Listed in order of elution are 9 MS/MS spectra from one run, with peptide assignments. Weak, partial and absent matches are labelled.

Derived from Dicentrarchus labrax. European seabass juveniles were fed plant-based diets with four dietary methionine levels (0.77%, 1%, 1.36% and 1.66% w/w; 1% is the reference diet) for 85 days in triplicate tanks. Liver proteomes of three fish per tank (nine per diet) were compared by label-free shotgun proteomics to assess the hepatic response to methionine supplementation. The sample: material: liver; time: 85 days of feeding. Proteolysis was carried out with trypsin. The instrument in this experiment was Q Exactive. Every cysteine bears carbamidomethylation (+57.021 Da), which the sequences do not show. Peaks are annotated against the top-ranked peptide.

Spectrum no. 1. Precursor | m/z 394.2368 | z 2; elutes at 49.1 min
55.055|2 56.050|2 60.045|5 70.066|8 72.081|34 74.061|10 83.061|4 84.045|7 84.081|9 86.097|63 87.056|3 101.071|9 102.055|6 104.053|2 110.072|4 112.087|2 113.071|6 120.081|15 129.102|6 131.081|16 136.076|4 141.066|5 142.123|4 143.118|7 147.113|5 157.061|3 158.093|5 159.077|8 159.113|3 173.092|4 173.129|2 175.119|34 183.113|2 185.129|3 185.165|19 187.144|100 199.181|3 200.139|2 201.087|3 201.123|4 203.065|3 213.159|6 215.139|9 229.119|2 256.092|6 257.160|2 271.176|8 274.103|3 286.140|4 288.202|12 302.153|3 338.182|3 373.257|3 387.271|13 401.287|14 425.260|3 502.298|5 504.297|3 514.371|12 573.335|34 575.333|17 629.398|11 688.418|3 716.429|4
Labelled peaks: 175.12 y1 +R, 288.20 y2 +L, 401.29 y3 +L, 514.37 y4 +L, 629.40 y5 +D, 716.43 y6 +S, 159.08 b2 +AS, 274.10 b3 +D, 158.09 y1-NH3, 271.18 y2-NH3, 141.07 b2-H2O, 256.09 b3-H2O, 131.08 a2, 60.05 imm. S, 86.10 imm. L/I, 112.09 imm. R-NH3
ID: ASDLLLR
Confidence: probable
Calculated monoisotopic mass: 786.4600 Da
Order taken from the database: none

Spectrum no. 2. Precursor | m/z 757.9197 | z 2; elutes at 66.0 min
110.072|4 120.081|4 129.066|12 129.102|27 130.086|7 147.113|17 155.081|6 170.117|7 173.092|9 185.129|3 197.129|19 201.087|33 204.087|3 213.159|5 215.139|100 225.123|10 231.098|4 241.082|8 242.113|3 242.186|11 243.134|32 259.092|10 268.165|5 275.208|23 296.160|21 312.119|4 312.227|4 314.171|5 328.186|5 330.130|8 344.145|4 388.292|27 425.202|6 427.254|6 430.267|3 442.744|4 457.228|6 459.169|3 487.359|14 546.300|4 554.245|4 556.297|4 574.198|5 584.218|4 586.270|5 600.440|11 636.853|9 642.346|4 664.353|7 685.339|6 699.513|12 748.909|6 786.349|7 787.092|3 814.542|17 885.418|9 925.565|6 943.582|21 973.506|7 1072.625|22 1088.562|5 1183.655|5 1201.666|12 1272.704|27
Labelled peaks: no ion series assigned
ID: unidentified

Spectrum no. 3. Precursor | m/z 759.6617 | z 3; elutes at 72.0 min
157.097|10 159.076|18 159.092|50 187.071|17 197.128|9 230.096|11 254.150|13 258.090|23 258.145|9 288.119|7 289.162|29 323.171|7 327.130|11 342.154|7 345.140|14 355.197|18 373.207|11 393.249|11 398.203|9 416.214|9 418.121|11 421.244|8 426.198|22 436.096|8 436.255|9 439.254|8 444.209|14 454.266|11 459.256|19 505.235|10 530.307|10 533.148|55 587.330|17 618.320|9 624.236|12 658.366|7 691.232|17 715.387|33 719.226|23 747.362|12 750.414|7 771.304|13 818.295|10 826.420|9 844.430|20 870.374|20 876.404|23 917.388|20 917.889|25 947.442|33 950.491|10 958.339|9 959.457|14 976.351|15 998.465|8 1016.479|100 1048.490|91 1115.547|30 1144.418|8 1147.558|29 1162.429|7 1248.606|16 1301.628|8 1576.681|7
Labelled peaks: no ion series assigned
ID: no peptide assigned

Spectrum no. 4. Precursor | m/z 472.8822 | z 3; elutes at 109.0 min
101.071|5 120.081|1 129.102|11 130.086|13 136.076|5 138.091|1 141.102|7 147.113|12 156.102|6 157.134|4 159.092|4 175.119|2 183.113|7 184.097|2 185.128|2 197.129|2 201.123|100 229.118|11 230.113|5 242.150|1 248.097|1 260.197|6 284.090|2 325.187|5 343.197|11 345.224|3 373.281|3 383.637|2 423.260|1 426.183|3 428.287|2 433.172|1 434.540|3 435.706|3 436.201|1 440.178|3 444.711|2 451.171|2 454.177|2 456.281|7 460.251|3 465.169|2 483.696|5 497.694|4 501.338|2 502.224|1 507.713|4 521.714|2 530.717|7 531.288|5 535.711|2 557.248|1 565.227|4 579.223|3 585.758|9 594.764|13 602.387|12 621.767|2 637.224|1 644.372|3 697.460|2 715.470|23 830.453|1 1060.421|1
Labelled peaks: no ion series assigned
ID: unassigned

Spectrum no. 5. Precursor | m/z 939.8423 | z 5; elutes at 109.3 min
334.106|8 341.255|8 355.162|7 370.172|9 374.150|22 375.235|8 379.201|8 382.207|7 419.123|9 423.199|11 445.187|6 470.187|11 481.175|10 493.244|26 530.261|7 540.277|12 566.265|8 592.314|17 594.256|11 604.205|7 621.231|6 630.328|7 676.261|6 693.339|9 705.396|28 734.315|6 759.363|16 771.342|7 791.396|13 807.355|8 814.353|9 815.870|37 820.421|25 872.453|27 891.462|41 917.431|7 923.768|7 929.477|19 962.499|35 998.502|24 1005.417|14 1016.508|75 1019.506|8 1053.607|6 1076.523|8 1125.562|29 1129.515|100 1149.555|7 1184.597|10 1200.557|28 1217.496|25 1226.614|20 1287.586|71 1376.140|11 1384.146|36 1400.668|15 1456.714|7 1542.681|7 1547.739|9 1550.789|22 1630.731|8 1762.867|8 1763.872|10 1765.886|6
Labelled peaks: no ion series assigned
ID: unassigned

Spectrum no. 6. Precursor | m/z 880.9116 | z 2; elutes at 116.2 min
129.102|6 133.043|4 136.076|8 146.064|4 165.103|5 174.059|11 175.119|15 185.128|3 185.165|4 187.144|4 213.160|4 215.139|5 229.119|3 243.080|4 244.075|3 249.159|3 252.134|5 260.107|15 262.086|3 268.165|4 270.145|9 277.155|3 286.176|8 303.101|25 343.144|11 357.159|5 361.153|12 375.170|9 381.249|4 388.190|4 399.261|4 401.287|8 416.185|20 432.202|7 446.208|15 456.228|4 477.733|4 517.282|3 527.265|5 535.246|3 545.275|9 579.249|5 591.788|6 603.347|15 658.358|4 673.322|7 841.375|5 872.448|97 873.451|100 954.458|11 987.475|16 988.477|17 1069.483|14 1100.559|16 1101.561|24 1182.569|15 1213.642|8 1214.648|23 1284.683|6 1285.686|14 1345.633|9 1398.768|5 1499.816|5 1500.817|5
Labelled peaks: no ion series assigned
ID: no peptide assigned

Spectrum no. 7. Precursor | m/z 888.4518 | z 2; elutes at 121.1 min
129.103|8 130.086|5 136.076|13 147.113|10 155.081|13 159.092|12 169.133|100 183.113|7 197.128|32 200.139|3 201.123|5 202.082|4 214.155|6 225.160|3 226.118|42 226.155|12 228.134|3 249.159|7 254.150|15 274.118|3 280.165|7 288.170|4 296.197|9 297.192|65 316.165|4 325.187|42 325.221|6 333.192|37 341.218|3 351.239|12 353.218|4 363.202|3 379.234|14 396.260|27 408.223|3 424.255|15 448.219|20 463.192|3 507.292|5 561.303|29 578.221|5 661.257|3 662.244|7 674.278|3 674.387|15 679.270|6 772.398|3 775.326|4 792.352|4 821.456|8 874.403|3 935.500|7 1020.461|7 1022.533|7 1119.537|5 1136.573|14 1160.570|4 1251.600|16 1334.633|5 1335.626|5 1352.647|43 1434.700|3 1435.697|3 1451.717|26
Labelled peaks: no ion series assigned
ID: unidentified

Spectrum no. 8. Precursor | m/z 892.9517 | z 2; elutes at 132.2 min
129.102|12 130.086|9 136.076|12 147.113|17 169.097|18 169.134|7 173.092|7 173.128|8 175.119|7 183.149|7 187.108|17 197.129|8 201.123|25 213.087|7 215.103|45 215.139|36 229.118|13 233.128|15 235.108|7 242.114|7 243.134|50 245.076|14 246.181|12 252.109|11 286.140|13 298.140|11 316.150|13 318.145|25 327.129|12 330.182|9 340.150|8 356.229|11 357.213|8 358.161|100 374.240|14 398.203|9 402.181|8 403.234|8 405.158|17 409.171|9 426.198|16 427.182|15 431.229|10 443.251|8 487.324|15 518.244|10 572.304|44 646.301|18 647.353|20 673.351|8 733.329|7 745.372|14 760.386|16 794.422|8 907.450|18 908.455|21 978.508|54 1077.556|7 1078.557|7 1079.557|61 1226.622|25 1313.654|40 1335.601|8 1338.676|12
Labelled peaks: no ion series assigned
ID: unidentified

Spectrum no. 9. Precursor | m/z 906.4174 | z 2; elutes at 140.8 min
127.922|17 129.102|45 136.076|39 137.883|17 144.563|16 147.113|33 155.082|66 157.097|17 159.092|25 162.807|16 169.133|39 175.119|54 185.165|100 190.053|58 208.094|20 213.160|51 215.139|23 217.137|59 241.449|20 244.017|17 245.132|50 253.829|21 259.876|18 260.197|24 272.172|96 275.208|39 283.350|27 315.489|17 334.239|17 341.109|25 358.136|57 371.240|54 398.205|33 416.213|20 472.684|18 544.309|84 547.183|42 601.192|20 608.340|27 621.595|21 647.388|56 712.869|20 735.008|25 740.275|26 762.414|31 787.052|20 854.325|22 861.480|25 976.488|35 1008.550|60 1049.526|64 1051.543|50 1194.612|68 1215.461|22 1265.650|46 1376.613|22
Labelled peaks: no ion series assigned
ID: unassigned